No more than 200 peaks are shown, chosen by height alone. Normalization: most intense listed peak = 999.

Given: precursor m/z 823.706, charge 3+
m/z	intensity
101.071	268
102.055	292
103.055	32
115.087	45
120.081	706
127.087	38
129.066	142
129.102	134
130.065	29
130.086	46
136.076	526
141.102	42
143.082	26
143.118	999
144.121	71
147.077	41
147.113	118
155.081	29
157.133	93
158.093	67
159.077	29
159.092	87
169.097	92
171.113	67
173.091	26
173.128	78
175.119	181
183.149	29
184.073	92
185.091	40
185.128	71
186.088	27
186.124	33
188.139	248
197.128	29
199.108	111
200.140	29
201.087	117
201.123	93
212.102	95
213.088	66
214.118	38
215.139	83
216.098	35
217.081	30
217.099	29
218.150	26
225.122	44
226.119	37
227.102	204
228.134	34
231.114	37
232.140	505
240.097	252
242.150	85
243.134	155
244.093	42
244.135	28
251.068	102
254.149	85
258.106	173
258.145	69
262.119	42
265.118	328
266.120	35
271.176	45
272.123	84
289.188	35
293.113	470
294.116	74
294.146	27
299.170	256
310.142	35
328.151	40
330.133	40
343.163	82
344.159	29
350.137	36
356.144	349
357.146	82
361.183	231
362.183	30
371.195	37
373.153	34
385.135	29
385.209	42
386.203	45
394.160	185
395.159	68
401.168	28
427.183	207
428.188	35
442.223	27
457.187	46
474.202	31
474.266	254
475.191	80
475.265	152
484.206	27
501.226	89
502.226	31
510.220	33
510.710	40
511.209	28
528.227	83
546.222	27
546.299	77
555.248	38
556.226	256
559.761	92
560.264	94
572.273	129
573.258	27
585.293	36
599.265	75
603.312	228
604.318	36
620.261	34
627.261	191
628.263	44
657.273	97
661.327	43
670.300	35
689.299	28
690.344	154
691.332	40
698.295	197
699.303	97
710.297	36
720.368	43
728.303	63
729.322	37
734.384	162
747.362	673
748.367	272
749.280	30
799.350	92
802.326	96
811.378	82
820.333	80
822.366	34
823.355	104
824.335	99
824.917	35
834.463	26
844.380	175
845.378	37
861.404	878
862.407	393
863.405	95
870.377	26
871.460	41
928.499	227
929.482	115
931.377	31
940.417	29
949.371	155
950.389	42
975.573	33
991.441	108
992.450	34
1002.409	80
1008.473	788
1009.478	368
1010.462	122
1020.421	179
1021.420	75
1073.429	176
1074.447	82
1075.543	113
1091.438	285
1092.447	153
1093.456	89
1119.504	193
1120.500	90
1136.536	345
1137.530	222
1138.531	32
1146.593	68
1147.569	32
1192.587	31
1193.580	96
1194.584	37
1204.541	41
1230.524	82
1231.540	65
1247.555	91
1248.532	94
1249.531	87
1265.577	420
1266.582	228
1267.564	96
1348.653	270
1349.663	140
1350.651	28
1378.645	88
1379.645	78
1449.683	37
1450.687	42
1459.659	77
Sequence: YETPEEAEAAIEQFNGSELEGR
Match probability: 99%
Modified residues: none
Elemental formula: C105H157N27O42
Calculated mass: 2468.0979 Da
Explained intensity: 65%
Cleavages seen: 18 of 21
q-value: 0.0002
Organism: Chlorella vulgaris
Neutral mass: 2468.096 Da
Labelled peaks:
- 175.119: y1
- 232.140: y2
- 361.183: y3
- 474.266: y4
- 603.312: y5
- 690.344: y6
- 747.362: y7
- 861.404: y8
- 1008.473: y9
- 1136.536: y10
- 1265.577: y11
- 1378.645: y12
- 1449.683: y13
- 293.113: b2
- 394.160: b3
- 620.261: b5
- 820.333: b7
- 949.371: b8
- 1020.421: b9
- 1091.438: b10
- 1204.541: b11
- 158.093: y1-NH3
- 344.159: y3-NH3
- 585.293: y5-H2O
- 844.380: y8-NH3
- 991.441: y9-NH3
- 1119.504: y10-NH3
- 559.761: y10-H2O^2
- 560.264: y10-NH3^2
- 1247.555: y11-H2O
- 1248.532: y11-NH3
- 802.326: b7-H2O
- 931.377: b8-H2O
- 1002.409: b9-H2O
- 1073.429: b10-H2O
- 265.118: a2
- 115.087: internal AA-CO
- 143.082: internal AA
- 157.133: internal AI-CO
- 171.113: internal TP-CO
- 173.091: internal EA-CO
- 185.128: internal AI
- 199.108: internal TP
- 201.087: internal EA
- 215.139: internal IE-CO
- 217.081: internal SE
- 225.122: internal IE-H2O
- 227.102: internal PE
- 240.097: internal EQ-H2O
- 243.134: internal IE
- 258.106: internal EQ
- 262.119: internal FN
- 272.123: internal AEA
- 310.142: internal ETP-H2O
- 328.151: internal ETP
- 343.163: internal AEAA
- 356.144: internal PEE
- 371.195: internal IEQ
- 385.209: internal EAAI
- 401.168: internal EAEA
- 427.183: internal PEEA
- 556.226: internal PEEAE
- 627.261: internal PEEAEA
- 101.071: imm(Q)
- 102.055: imm(E)
- 120.081: imm(F)
- 136.076: imm(Y)
- 244.135: internal IE+i
- 266.120: a2+i
- 294.116: b2+i
- 357.146: internal PEE+i
- 362.183: y3+i
- 428.188: internal PEEA+i
- 475.265: y4+i
- 604.318: y5+i
- 628.263: internal PEEAEA+i
- 748.367: y7+i
- 845.378: y8-NH3+i
- 862.407: y8+i
- 863.405: y8+2i
- 992.450: y9-NH3+i
- 1009.478: y9+i
- 1021.420: b9+i
- 1092.447: b10+i
- 1093.456: b10+2i
- 1120.500: y10-NH3+i
- 1137.530: y10+i
- 1138.531: y10+2i
- 1249.531: y11-NH3+i
- 1266.582: y11+i
- 1379.645: y12+i
- 1450.687: y13+i

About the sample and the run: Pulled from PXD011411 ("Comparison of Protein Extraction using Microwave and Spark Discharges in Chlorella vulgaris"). The sample was obtained from Chlorella vulgaris. Experimental condition: material: whole cells; treatment: spark discharge; extract: pellet; time: directly processed. For digestion, trypsin was used. For these measurements the instrument was Q Exactive and fragmentation was done by HCD.